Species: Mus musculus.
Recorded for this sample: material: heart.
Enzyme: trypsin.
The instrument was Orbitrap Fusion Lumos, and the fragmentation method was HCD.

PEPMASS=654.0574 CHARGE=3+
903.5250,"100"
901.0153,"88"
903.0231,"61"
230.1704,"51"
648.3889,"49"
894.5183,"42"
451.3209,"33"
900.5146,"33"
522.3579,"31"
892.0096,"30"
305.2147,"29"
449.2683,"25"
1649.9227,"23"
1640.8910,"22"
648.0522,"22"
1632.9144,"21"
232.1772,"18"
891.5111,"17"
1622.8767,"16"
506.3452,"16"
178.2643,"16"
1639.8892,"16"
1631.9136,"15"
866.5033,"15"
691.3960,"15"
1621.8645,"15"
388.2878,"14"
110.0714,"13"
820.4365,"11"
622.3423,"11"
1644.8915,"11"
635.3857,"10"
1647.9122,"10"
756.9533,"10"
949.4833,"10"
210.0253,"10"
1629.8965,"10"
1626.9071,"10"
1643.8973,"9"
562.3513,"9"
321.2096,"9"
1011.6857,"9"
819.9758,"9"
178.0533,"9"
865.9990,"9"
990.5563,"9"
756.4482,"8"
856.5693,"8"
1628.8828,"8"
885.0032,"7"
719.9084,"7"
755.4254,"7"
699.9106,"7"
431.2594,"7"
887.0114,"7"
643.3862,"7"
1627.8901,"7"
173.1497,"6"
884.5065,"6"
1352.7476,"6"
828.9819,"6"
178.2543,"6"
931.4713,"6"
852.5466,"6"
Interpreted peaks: y(1) 451.32, y(3) 1011.69, y(3)(2+) 506.35, y(5)(2+) 635.39, y(6)(2+) 699.91, b(2) 562.35, b(3) 691.40, b(4) 820.44, b(5) 949.48, b(7)(2+) 755.43, b(5)-H2O 931.47, p-H2O(3+) 648.05, p-NH3(3+) 648.39, cleaved tag 305.21
Shortlist: {"K(tmtpro)EEEEK(tmtpro)QK(tmtpro)": 0.55, "(tmtpro)-KEEEEK(tmtpro)QK(tmtpro)": 0.05}
Precursor neutral mass: 1959.150 Da